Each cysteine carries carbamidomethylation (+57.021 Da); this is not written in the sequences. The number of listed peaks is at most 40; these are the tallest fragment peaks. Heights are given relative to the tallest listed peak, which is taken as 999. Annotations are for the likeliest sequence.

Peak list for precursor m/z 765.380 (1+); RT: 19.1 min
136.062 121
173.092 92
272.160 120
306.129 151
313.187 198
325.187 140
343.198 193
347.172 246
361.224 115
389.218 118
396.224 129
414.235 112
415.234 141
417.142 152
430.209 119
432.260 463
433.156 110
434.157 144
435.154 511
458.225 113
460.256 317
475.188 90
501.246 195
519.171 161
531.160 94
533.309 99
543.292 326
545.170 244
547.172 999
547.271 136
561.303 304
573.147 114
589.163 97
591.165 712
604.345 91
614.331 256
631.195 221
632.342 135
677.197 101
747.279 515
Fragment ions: internal GLT = 272.160; y3 = 306.129; internal AGLT = 343.198; b4 = 347.172; internal FAGL = 389.218; a5 = 432.260; y5-H2O = 458.225; b5 = 460.256; a6 = 533.309; b6-H2O = 543.292; y6 = 547.271; b6 = 561.303; a7 = 604.345; b7-H2O = 614.331; b7 = 632.342
Match: AFAGLTAD - very high
Modified residues: none
Calculated monoisotopic mass: 764.3705 Da
Explained intensity: 35%
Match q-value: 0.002
From protein: Proteasome subunit alpha type-7 (PSMA7, O14818)
Residues: 72-79
Species: Homo sapiens
Precursor neutral mass: 764.373 Da
Order not shown by the fragments: A1-F2, A3-G4

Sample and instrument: Biological source: Homo sapiens. Recorded for this sample: strain: A375; material: melanoma cells; extract: MHC class I immunopeptides (mild acid elution); method: Orbitrap Astral, data dependent acquisition. There was no protease digestion in this experiment. The technique used to fragment the peptides was HCD.